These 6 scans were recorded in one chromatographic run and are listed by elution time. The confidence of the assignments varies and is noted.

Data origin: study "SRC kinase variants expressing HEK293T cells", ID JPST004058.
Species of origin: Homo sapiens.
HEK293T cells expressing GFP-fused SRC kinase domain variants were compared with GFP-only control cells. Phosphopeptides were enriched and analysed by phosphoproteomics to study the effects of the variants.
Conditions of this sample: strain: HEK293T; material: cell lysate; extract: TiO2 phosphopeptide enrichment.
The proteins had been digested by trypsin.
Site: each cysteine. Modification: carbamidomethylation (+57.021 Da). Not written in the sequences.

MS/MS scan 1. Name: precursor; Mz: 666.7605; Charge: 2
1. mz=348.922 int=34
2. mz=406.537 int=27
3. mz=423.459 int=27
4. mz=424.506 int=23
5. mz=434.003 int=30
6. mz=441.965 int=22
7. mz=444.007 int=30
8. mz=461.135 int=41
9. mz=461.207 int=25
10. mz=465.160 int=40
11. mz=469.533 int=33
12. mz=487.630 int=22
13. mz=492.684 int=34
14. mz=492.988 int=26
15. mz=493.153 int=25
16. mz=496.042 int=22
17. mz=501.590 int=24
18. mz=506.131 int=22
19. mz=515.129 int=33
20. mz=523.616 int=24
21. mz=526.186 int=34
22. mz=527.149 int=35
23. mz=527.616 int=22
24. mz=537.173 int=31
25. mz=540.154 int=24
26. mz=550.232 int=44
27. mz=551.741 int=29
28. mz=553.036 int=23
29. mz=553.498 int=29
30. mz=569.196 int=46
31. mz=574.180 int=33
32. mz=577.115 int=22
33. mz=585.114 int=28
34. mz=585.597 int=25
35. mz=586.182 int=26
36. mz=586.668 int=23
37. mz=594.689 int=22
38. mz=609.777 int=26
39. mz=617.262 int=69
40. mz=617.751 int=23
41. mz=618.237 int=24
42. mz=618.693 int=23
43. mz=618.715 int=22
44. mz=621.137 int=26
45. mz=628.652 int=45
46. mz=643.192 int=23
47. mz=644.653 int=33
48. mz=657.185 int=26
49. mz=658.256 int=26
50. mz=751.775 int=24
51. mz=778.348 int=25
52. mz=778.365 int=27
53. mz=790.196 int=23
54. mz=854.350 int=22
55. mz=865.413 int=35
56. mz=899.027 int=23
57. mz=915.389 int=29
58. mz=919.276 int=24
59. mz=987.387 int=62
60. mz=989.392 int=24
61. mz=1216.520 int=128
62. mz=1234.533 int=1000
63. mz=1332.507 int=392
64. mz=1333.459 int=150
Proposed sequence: YSHS(+79.97)GSSSPDTK, 40%; else YS(+79.97)HSGSSSPDTK, 15%
Fragment ions, assuming the first: 778.365 = y8; 987.387 = b10-H3PO4; 658.256 = p-NH3(2+); 1332.507 = p

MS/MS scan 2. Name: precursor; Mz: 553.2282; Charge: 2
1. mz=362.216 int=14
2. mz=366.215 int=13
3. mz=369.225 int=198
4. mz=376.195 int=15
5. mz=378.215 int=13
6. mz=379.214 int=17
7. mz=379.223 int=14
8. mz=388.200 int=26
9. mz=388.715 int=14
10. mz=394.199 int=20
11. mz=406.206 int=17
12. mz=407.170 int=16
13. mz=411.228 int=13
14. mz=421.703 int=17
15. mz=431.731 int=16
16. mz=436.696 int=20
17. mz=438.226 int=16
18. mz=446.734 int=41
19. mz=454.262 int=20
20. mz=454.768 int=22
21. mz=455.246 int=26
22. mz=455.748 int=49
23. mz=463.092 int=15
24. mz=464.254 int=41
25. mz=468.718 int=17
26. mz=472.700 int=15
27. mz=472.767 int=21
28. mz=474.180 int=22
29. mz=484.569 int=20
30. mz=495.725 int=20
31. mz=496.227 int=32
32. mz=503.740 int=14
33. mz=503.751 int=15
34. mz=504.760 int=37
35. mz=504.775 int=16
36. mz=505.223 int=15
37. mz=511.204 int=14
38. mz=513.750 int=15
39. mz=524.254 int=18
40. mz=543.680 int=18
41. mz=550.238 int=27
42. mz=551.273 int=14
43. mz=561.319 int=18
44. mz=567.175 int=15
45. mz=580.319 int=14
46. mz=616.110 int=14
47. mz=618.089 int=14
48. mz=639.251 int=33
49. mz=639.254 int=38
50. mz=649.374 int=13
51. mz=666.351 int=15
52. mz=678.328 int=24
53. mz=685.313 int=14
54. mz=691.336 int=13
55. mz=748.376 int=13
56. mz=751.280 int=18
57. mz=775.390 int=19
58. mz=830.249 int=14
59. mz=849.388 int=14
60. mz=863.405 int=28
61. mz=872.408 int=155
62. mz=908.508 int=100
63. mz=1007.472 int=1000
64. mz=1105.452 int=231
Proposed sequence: YS(+79.97)PKT(+79.97)PPR, 45%; else Y(+79.97)SPKT(+79.97)PPR, 45%
Fragment ions, assuming the first: 369.225 = y3; 550.238 = y4; 678.328 = y5; 775.390 = y6; 388.200 = y6(2+); 639.254 = b5-H3PO4; 1105.452 = p

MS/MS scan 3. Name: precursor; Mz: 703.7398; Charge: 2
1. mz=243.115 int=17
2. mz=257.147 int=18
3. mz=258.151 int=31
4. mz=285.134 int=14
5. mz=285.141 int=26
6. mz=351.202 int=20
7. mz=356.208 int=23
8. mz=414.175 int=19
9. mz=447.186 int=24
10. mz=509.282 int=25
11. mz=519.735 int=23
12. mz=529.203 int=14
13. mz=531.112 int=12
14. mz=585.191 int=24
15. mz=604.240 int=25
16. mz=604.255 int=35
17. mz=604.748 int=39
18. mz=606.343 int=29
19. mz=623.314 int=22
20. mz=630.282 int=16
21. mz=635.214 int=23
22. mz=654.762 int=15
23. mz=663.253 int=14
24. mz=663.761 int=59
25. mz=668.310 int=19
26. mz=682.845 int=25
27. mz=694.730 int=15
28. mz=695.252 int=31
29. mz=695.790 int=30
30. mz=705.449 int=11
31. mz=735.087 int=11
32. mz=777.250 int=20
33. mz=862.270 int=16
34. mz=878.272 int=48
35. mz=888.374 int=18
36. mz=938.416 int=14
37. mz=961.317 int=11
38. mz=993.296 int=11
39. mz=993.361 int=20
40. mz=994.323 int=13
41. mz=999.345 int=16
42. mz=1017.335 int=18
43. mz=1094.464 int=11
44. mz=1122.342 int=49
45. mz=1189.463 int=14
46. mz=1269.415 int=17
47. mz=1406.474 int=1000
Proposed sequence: HFEDTSY(+79.97)GY(+79.97)K, 85%
PTMs: phosphorylation on Y7 and phosphorylation on Y9
Matched intensity: 61%
Species: Homo sapiens
Residues whose order the peaks leave open: T5-G8, Y9-K10
Fragment ions: 878.272 = y6; 993.296 = y7; 1122.342 = y8; 1269.415 = y9; 635.214 = y9(2+); 285.134 = b2; 414.175 = b3; 529.203 = b4; 1017.335 = b8; 694.730 = p-H2O(2+); 1406.474 = p

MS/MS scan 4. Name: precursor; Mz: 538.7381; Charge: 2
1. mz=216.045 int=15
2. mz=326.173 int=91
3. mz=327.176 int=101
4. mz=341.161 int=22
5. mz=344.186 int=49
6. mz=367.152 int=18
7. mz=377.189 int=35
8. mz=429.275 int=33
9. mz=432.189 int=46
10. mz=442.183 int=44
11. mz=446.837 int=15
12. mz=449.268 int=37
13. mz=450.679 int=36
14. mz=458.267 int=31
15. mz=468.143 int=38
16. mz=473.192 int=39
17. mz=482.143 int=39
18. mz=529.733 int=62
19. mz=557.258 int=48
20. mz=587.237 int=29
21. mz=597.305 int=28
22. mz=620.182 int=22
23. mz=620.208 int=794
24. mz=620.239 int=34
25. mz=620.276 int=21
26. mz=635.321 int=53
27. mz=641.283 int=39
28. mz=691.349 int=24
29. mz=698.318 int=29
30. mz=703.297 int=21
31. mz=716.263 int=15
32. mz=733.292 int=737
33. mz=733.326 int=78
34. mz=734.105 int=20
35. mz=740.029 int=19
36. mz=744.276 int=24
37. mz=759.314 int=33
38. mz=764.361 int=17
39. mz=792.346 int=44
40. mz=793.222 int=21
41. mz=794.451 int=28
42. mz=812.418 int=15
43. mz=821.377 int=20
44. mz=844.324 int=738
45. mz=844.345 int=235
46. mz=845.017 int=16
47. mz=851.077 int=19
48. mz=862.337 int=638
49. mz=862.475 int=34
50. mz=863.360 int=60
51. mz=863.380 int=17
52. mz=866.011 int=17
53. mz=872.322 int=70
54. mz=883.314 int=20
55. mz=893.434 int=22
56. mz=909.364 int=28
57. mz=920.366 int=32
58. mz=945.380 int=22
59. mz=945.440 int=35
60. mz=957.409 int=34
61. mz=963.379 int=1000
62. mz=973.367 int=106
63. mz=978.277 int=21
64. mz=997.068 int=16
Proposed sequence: LTEIY(+79.97)SDR, 95%
PTMs: phosphorylation on Y5
Matched intensity: 68%
Species: Homo sapiens
Residues whose order the peaks leave open: Y5-R8
Fragment ions: 620.208 = y4; 733.292 = y5; 367.152 = y5(2+); 862.337 = y6; 963.379 = y7; 344.186 = b3; 716.263 = y5-NH3; 844.324 = y6-H2O; 945.380 = y7-H2O; 473.192 = y7-H2O(2+); 326.173 = b3-H2O; 529.733 = p-H2O(2+)

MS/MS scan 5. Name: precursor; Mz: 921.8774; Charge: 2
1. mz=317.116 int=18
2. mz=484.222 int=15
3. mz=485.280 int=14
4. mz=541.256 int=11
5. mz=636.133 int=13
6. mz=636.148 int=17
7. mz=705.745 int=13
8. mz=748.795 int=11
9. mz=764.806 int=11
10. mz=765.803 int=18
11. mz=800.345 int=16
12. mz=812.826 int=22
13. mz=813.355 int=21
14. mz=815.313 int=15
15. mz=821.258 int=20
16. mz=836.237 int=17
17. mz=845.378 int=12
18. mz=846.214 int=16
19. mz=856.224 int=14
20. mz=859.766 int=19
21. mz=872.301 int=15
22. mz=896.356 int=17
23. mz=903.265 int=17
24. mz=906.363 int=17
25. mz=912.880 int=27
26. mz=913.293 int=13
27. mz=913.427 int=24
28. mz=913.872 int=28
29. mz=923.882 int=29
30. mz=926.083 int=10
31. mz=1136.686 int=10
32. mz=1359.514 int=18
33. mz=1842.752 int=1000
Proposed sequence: FAQHGT(+79.97)FEYEYSQR, 65%; else FAQHGTFEY(+79.97)EYSQR, 15%; else FAQHGTFEYEY(+79.97)SQR, 5%
Species: Homo sapiens
Fragment ions, assuming the first: 845.378 = y6; 1359.514 = y10; 748.795 = y11(2+); 812.826 = y12(2+); 484.222 = b4; 541.256 = b5; 912.880 = p-H2O(2+); 1842.752 = p

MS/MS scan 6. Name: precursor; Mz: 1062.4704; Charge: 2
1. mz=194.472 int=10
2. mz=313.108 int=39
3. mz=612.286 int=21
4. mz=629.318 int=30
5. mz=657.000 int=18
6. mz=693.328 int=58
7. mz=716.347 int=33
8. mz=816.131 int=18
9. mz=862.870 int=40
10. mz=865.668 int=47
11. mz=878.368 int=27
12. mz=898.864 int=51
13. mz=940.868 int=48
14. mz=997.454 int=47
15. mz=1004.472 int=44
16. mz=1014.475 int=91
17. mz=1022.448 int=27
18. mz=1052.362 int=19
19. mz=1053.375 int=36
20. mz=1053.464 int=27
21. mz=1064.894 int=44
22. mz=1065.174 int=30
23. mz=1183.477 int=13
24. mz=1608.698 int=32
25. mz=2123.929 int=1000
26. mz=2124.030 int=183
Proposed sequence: MQAGQISVQSSEPSS(+79.97)PEPGK, 45%; else MQAGQISVQSSEPS(+79.97)SPEPGK, 10%
Fragment ions, assuming the first: 878.368 = y8; 1608.698 = y15; 629.318 = b6; 716.347 = b7; 612.286 = b6-NH3; 1053.464 = p-H2O(2+); 2123.929 = p